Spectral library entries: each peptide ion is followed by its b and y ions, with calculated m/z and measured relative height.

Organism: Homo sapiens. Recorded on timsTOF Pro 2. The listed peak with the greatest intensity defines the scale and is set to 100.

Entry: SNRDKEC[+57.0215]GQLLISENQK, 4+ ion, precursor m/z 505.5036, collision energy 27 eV
```
358.183 38 b3
389.214 39 y3
473.210 48 b4
474.204 24 b8++
518.257 29 y4
538.233 68 b9++
594.775 57 b10++
601.305 11 b5
605.289 100 y5
651.317 46 b11++
718.373 58 y6
730.348 20 b6
831.457 14 y7
890.378 32 b7
947.400 6 b8
```

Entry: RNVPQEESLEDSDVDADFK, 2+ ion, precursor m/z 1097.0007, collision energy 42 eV
```
294.181 47 y2
480.245 100 y4
694.341 43 y6
809.368 57 y7
896.400 67 y8
1297.602 47 b11
```

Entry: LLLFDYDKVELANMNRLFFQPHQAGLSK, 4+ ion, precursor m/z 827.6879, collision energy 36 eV
```
227.175 40 b2
340.259 36 b3
419.233 57 y8++
483.262 75 y9++
487.328 43 b4
602.355 68 b5
603.346 66 y6
630.330 70 y11++
675.371 100 b11++
740.405 50 y7
764.923 59 y13++
765.418 73 b6
767.911 74 b13++
837.458 66 y8
880.445 28 b7
944.486 67 y16++
980.005 54 y17++
1036.547 40 y18++
1101.068 60 y19++
1107.609 42 b9
1150.602 32 y20++
1236.143 36 b20++
1236.651 53 b10
1284.670 47 b21++
```

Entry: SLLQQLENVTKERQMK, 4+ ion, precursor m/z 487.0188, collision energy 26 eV
```
442.266 42 b4
562.313 27 y4
567.308 47 y9++
570.325 43 b5
631.830 46 y10++
688.372 49 y11++
691.356 43 y5
752.401 100 y12++
816.430 41 y13++
819.451 31 y6
920.498 33 y7
```

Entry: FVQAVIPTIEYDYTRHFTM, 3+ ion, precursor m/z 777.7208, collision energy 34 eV
```
247.144 37 b2
375.203 100 b3
446.240 65 b4
535.233 73 y4
545.308 50 b5
617.271 61 y9++
658.392 48 b6
691.334 62 y5
788.859 19 y12++
792.382 30 y6
837.385 70 y13++
893.927 73 y14++
943.461 64 y15++
955.445 61 y7
978.980 52 y16++
1043.009 55 y17++
1070.472 52 y8
1233.536 22 y9
1362.578 49 y10
1475.662 16 y11
1673.763 49 y13
```

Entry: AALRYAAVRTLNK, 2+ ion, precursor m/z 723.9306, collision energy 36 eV
```
412.267 73 b4
717.404 95 b7
801.494 60 y7
872.531 100 y8
1035.595 36 y9
```

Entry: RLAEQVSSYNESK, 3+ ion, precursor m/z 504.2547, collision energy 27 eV
```
234.145 62 y2
363.187 45 y3
470.272 95 b4
477.230 47 y4
598.331 100 b5
640.294 54 y5
697.399 44 b6
727.326 71 y6
784.431 44 b7
814.358 46 y7
913.426 54 y8
```

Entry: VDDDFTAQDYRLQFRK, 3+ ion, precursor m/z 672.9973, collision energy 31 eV
```
330.130 27 b3
505.798 72 y7++
592.225 34 b5
627.341 39 y9++
662.860 90 y10++
693.273 34 b6
713.383 35 y11++
786.918 45 y12++
844.431 51 y13++
901.945 47 y14++
959.458 100 y15++
```

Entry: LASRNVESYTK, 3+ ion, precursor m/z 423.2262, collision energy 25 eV
```
248.160 19 y2
411.224 14 y3
428.262 6 b4
429.227 12 b8++
498.256 15 y4
498.759 16 y8++
542.275 85 y9++
542.305 9 b5
577.794 100 y10++
627.298 15 y5
641.373 12 b6
726.367 13 y6
770.416 10 b7
840.410 9 y7
857.448 12 b8
996.511 6 y8
```

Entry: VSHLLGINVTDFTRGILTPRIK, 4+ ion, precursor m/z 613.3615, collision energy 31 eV
```
257.179 3 y4++
260.197 2 y2
304.182 3 b6++
307.703 4 y5++
324.167 5 b3
360.724 3 b7++
364.245 2 y6++
417.745 10 b8++
437.251 9 b4
467.279 8 b9++
513.351 14 y4
517.803 5 b10++
527.348 3 y9++
550.335 10 b5
575.317 1 b11++
577.872 7 y10++
607.356 28 b6
614.398 9 y5
648.851 1 b12++
651.406 22 y11++
699.375 1 b13++
708.920 43 y12++
720.440 24 b7
727.482 7 y6
759.444 100 y13++
777.425 1 b14++
805.936 4 b15++
808.978 20 y14++
834.483 33 b8
840.567 1 y7
862.478 5 b16++
865.999 15 y15++
897.588 1 y8
919.020 1 b17++
922.541 1 y16++
933.552 4 b9
951.052 1 y17++
969.544 2 b18++
1007.594 2 y18++
1034.599 1 b10
1064.136 2 y19++
1149.626 1 b11
1154.737 1 y10
```